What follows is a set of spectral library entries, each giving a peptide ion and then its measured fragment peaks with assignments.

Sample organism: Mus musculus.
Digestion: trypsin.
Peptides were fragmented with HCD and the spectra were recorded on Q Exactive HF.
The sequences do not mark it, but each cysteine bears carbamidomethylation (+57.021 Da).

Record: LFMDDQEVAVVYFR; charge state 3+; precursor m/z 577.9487
1. productMz = 120.080, rel_int = 999, ion = F immonium
2. productMz = 129.066, rel_int = 28
3. productMz = 129.102, rel_int = 278
4. productMz = 130.066, rel_int = 34
5. productMz = 130.086, rel_int = 40
6. productMz = 136.075, rel_int = 243, ion = Y immonium
7. productMz = 143.118, rel_int = 143, ion = internal VA-28
8. productMz = 147.113, rel_int = 111
9. productMz = 155.080, rel_int = 34
10. productMz = 155.117, rel_int = 28
11. productMz = 158.092, rel_int = 56, ion = y1-17
12. productMz = 159.078, rel_int = 26
13. productMz = 159.092, rel_int = 40
14. productMz = 171.112, rel_int = 125, ion = internal VA
15. productMz = 171.149, rel_int = 88, ion = internal VV-28
16. productMz = 175.118, rel_int = 434, ion = y1
17. productMz = 186.123, rel_int = 27
18. productMz = 187.071, rel_int = 32
19. productMz = 190.096, rel_int = 39
20. productMz = 197.128, rel_int = 28
21. productMz = 199.143, rel_int = 28, ion = internal VV
22. productMz = 201.122, rel_int = 107
23. productMz = 207.112, rel_int = 46
24. productMz = 215.138, rel_int = 31
25. productMz = 219.080, rel_int = 30
26. productMz = 228.134, rel_int = 97
27. productMz = 231.113, rel_int = 37
28. productMz = 233.164, rel_int = 477, ion = a2
29. productMz = 235.106, rel_int = 47
30. productMz = 241.081, rel_int = 38
31. productMz = 244.092, rel_int = 101, ion = internal DQ
32. productMz = 247.076, rel_int = 31
33. productMz = 255.145, rel_int = 51
34. productMz = 258.107, rel_int = 25, ion = internal QE
35. productMz = 261.158, rel_int = 274, ion = b2
36. productMz = 270.181, rel_int = 44, ion = internal VAV
37. productMz = 272.172, rel_int = 32
38. productMz = 286.149, rel_int = 54
39. productMz = 304.983, rel_int = 103
40. productMz = 305.160, rel_int = 102, ion = y2-17
41. productMz = 311.138, rel_int = 29, ion = internal YF
42. productMz = 322.186, rel_int = 123, ion = y2
43. productMz = 359.119, rel_int = 51, ion = internal DDQ
44. productMz = 362.098, rel_int = 36, ion = internal MDD
45. productMz = 373.138, rel_int = 55
46. productMz = 375.237, rel_int = 29
47. productMz = 379.128, rel_int = 26
48. productMz = 468.222, rel_int = 107, ion = y3-17
49. productMz = 472.280, rel_int = 29
50. productMz = 485.249, rel_int = 422, ion = y3
51. productMz = 488.159, rel_int = 33, ion = internal DDQE
52. productMz = 507.218, rel_int = 31
53. productMz = 584.315, rel_int = 575, ion = y4
54. productMz = 639.278, rel_int = 36
55. productMz = 666.356, rel_int = 59, ion = y5-17
56. productMz = 683.385, rel_int = 366, ion = y5
57. productMz = 750.307, rel_int = 40, ion = b6
58. productMz = 754.420, rel_int = 511, ion = y6
59. productMz = 771.358, rel_int = 54
60. productMz = 793.401, rel_int = 29
61. productMz = 853.490, rel_int = 110, ion = y7
62. productMz = 879.353, rel_int = 107, ion = b7
63. productMz = 982.512, rel_int = 29
64. productMz = 1253.883, rel_int = 27
Probability correct: 99%

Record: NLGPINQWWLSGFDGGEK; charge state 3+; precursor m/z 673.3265
1. productMz = 120.080, rel_int = 411, ion = F immonium
2. productMz = 127.086, rel_int = 19, ion = internal GP-28
3. productMz = 129.102, rel_int = 117, ion = y1-18
4. productMz = 130.065, rel_int = 368
5. productMz = 130.086, rel_int = 42, ion = y1-17
6. productMz = 132.080, rel_int = 142
7. productMz = 136.075, rel_int = 88
8. productMz = 141.102, rel_int = 34
9. productMz = 147.112, rel_int = 93, ion = y1
10. productMz = 155.081, rel_int = 40, ion = internal GP
11. productMz = 155.118, rel_int = 42
12. productMz = 159.078, rel_int = 22
13. productMz = 159.091, rel_int = 999, ion = W immonium
14. productMz = 175.118, rel_int = 58
15. productMz = 183.112, rel_int = 61, ion = internal LS-18
16. productMz = 183.149, rel_int = 84, ion = internal PI-28
17. productMz = 187.086, rel_int = 68, ion = y4-17^2+
18. productMz = 199.179, rel_int = 20
19. productMz = 200.139, rel_int = 244, ion = a2
20. productMz = 201.122, rel_int = 19, ion = internal LS
21. productMz = 211.106, rel_int = 36, ion = b2-17
22. productMz = 211.143, rel_int = 20, ion = internal PI
23. productMz = 215.138, rel_int = 67
24. productMz = 228.134, rel_int = 120, ion = b2
25. productMz = 240.133, rel_int = 20
26. productMz = 243.108, rel_int = 46, ion = internal NQ
27. productMz = 255.145, rel_int = 36
28. productMz = 258.143, rel_int = 20, ion = y2-18
29. productMz = 272.173, rel_int = 44
30. productMz = 325.185, rel_int = 19, ion = internal PIN
31. productMz = 333.175, rel_int = 35, ion = y3
32. productMz = 334.153, rel_int = 34
33. productMz = 341.144, rel_int = 19
34. productMz = 357.248, rel_int = 99
35. productMz = 373.173, rel_int = 19, ion = y4-17
36. productMz = 382.206, rel_int = 38, ion = b4
37. productMz = 384.715, rel_int = 77
38. productMz = 390.197, rel_int = 215, ion = y4
39. productMz = 412.179, rel_int = 50
40. productMz = 428.285, rel_int = 37
41. productMz = 503.292, rel_int = 50
42. productMz = 505.225, rel_int = 95, ion = y5
43. productMz = 510.263, rel_int = 20
44. productMz = 575.279, rel_int = 34
45. productMz = 652.293, rel_int = 50, ion = y6
46. productMz = 709.308, rel_int = 136, ion = y7
47. productMz = 720.364, rel_int = 45, ion = b7-17
48. productMz = 732.396, rel_int = 87
49. productMz = 737.385, rel_int = 48, ion = b7
50. productMz = 753.381, rel_int = 37
51. productMz = 768.420, rel_int = 263
52. productMz = 796.342, rel_int = 381, ion = y8
53. productMz = 810.408, rel_int = 125
54. productMz = 839.458, rel_int = 62
55. productMz = 845.477, rel_int = 68
56. productMz = 889.416, rel_int = 37
57. productMz = 906.443, rel_int = 56, ion = b8-17
58. productMz = 909.423, rel_int = 230, ion = y9
59. productMz = 923.478, rel_int = 69, ion = b8
60. productMz = 992.545, rel_int = 75
61. productMz = 993.533, rel_int = 39
62. productMz = 1025.525, rel_int = 33
63. productMz = 1092.522, rel_int = 20, ion = b9-17
64. productMz = 1095.511, rel_int = 90, ion = y10
Probability correct: 99%

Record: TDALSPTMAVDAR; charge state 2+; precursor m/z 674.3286
1. productMz = 120.081, rel_int = 70
2. productMz = 129.065, rel_int = 62
3. productMz = 129.102, rel_int = 196
4. productMz = 130.086, rel_int = 58
5. productMz = 136.075, rel_int = 82
6. productMz = 143.117, rel_int = 485, ion = internal AV-28
7. productMz = 147.112, rel_int = 123
8. productMz = 157.133, rel_int = 79, ion = internal AL-28
9. productMz = 171.076, rel_int = 114
10. productMz = 171.112, rel_int = 268, ion = internal AV
11. productMz = 175.118, rel_int = 275, ion = y1
12. productMz = 185.127, rel_int = 71, ion = internal AL
13. productMz = 187.070, rel_int = 56, ion = internal DA
14. productMz = 187.143, rel_int = 106
15. productMz = 189.087, rel_int = 130, ion = a2
16. productMz = 201.123, rel_int = 112, ion = internal LS
17. productMz = 215.138, rel_int = 131
18. productMz = 217.081, rel_int = 826, ion = b2
19. productMz = 240.133, rel_int = 51
20. productMz = 241.080, rel_int = 93
21. productMz = 246.155, rel_int = 599, ion = y2
22. productMz = 257.158, rel_int = 64
23. productMz = 258.143, rel_int = 107
24. productMz = 259.091, rel_int = 61
25. productMz = 270.107, rel_int = 57, ion = b3-18
26. productMz = 272.171, rel_int = 829
27. productMz = 275.171, rel_int = 78
28. productMz = 286.102, rel_int = 56
29. productMz = 288.118, rel_int = 859, ion = b3
30. productMz = 288.199, rel_int = 107
31. productMz = 300.154, rel_int = 88, ion = internal DAL
32. productMz = 304.111, rel_int = 66
33. productMz = 330.128, rel_int = 60
34. productMz = 355.195, rel_int = 63
35. productMz = 361.180, rel_int = 53, ion = y3
36. productMz = 369.137, rel_int = 114
37. productMz = 373.204, rel_int = 62
38. productMz = 375.148, rel_int = 79
39. productMz = 388.253, rel_int = 71
40. productMz = 401.195, rel_int = 75
41. productMz = 430.715, rel_int = 62, ion = y8^2+
42. productMz = 440.679, rel_int = 67
43. productMz = 460.243, rel_int = 53
44. productMz = 470.219, rel_int = 56, ion = b5-18
45. productMz = 482.221, rel_int = 52
46. productMz = 488.225, rel_int = 56
47. productMz = 531.289, rel_int = 78, ion = y5
48. productMz = 551.317, rel_int = 127
49. productMz = 575.745, rel_int = 116
50. productMz = 597.221, rel_int = 60
51. productMz = 662.329, rel_int = 112, ion = y6
52. productMz = 680.357, rel_int = 152
53. productMz = 747.329, rel_int = 60
54. productMz = 763.373, rel_int = 98, ion = y7
55. productMz = 793.444, rel_int = 128
56. productMz = 860.426, rel_int = 999, ion = y8
57. productMz = 861.450, rel_int = 183
58. productMz = 879.315, rel_int = 113
59. productMz = 921.491, rel_int = 55
60. productMz = 947.457, rel_int = 745, ion = y9
61. productMz = 1050.543, rel_int = 79
62. productMz = 1060.547, rel_int = 124, ion = y10
63. productMz = 1131.576, rel_int = 69, ion = y11
64. productMz = 1179.586, rel_int = 114
Probability correct: 99%

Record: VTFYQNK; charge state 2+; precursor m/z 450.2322
1. productMz = 120.081, rel_int = 421, ion = F immonium
2. productMz = 128.107, rel_int = 279
3. productMz = 129.102, rel_int = 999, ion = y1-18
4. productMz = 129.113, rel_int = 29
5. productMz = 130.086, rel_int = 193, ion = y1-17
6. productMz = 136.075, rel_int = 270, ion = Y immonium
7. productMz = 138.091, rel_int = 89
8. productMz = 143.117, rel_int = 134
9. productMz = 147.112, rel_int = 235, ion = y1
10. productMz = 155.117, rel_int = 55
11. productMz = 157.096, rel_int = 26
12. productMz = 159.091, rel_int = 27
13. productMz = 166.086, rel_int = 72
14. productMz = 170.059, rel_int = 28
15. productMz = 171.112, rel_int = 62
16. productMz = 173.092, rel_int = 138
17. productMz = 173.128, rel_int = 398, ion = a2
18. productMz = 175.118, rel_int = 128
19. productMz = 181.096, rel_int = 59
20. productMz = 183.112, rel_int = 88, ion = b2-18
21. productMz = 183.149, rel_int = 65
22. productMz = 195.087, rel_int = 80
23. productMz = 201.122, rel_int = 385, ion = b2
24. productMz = 204.133, rel_int = 53
25. productMz = 211.143, rel_int = 44
26. productMz = 213.122, rel_int = 27
27. productMz = 216.134, rel_int = 44
28. productMz = 221.128, rel_int = 182
29. productMz = 226.117, rel_int = 62
30. productMz = 229.117, rel_int = 135
31. productMz = 230.148, rel_int = 27
32. productMz = 235.118, rel_int = 104
33. productMz = 242.185, rel_int = 148
34. productMz = 243.108, rel_int = 63
35. productMz = 244.128, rel_int = 65, ion = y2-17
36. productMz = 244.164, rel_int = 80
37. productMz = 249.123, rel_int = 82
38. productMz = 258.144, rel_int = 194
39. productMz = 261.155, rel_int = 273, ion = y2
40. productMz = 283.143, rel_int = 130
41. productMz = 292.127, rel_int = 115
42. productMz = 301.129, rel_int = 41
43. productMz = 301.185, rel_int = 76
44. productMz = 311.137, rel_int = 58
45. productMz = 343.232, rel_int = 45
46. productMz = 344.692, rel_int = 50
47. productMz = 354.174, rel_int = 29
48. productMz = 371.198, rel_int = 112
49. productMz = 372.185, rel_int = 194, ion = y3-17
50. productMz = 389.214, rel_int = 97, ion = y3
51. productMz = 396.202, rel_int = 27
52. productMz = 439.195, rel_int = 50, ion = internal FYQ
53. productMz = 462.246, rel_int = 53
54. productMz = 527.293, rel_int = 175
55. productMz = 551.314, rel_int = 28
56. productMz = 552.275, rel_int = 267, ion = y4
57. productMz = 640.375, rel_int = 112
58. productMz = 672.380, rel_int = 312
59. productMz = 688.377, rel_int = 48
60. productMz = 699.343, rel_int = 243, ion = y5
61. productMz = 725.465, rel_int = 58
62. productMz = 750.426, rel_int = 122
63. productMz = 753.459, rel_int = 26
64. productMz = 800.387, rel_int = 162, ion = y6
Probability correct: 99%

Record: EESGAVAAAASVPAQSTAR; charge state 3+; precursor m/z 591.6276
1. productMz = 120.081, rel_int = 367
2. productMz = 129.102, rel_int = 277
3. productMz = 130.086, rel_int = 126
4. productMz = 136.075, rel_int = 171
5. productMz = 141.064, rel_int = 65
6. productMz = 141.101, rel_int = 67
7. productMz = 143.117, rel_int = 331
8. productMz = 147.112, rel_int = 186
9. productMz = 155.080, rel_int = 66
10. productMz = 159.075, rel_int = 55
11. productMz = 165.101, rel_int = 93, ion = y3-18^2+
12. productMz = 169.096, rel_int = 66
13. productMz = 169.132, rel_int = 67
14. productMz = 171.112, rel_int = 95
15. productMz = 173.092, rel_int = 72
16. productMz = 175.118, rel_int = 259, ion = y1
17. productMz = 185.090, rel_int = 58
18. productMz = 185.164, rel_int = 108
19. productMz = 187.070, rel_int = 158
20. productMz = 187.142, rel_int = 60
21. productMz = 201.121, rel_int = 66
22. productMz = 212.102, rel_int = 114, ion = internal AAS-18
23. productMz = 213.087, rel_int = 78
24. productMz = 215.138, rel_int = 133
25. productMz = 226.116, rel_int = 66
26. productMz = 230.111, rel_int = 59, ion = internal AAS
27. productMz = 231.095, rel_int = 65, ion = a2
28. productMz = 234.144, rel_int = 74
29. productMz = 244.091, rel_int = 92
30. productMz = 258.108, rel_int = 301
31. productMz = 276.165, rel_int = 246
32. productMz = 297.155, rel_int = 69, ion = internal PAQ
33. productMz = 311.171, rel_int = 78
34. productMz = 314.205, rel_int = 89
35. productMz = 329.181, rel_int = 57, ion = internal AASV
36. productMz = 358.165, rel_int = 94
37. productMz = 365.694, rel_int = 117, ion = y7^2+
38. productMz = 385.130, rel_int = 59, ion = b4-18
39. productMz = 418.214, rel_int = 64
40. productMz = 434.229, rel_int = 60, ion = y4
41. productMz = 456.169, rel_int = 106, ion = b5-18
42. productMz = 534.276, rel_int = 127
43. productMz = 534.778, rel_int = 142
44. productMz = 555.232, rel_int = 65, ion = b6-18
45. productMz = 560.306, rel_int = 55
46. productMz = 562.298, rel_int = 95, ion = y5
47. productMz = 626.271, rel_int = 70, ion = b7-18
48. productMz = 633.324, rel_int = 87, ion = y6
49. productMz = 644.284, rel_int = 90, ion = b7
50. productMz = 661.358, rel_int = 115
51. productMz = 694.304, rel_int = 80
52. productMz = 697.312, rel_int = 68, ion = b8-18
53. productMz = 715.327, rel_int = 90, ion = b8
54. productMz = 730.381, rel_int = 999, ion = y7
55. productMz = 782.350, rel_int = 78
56. productMz = 807.387, rel_int = 100
57. productMz = 824.422, rel_int = 176
58. productMz = 825.420, rel_int = 201
59. productMz = 829.440, rel_int = 67, ion = y8
60. productMz = 905.487, rel_int = 73
61. productMz = 906.478, rel_int = 56
62. productMz = 916.481, rel_int = 78, ion = y9
63. productMz = 970.452, rel_int = 62
64. productMz = 1011.422, rel_int = 206
Probability correct: 99%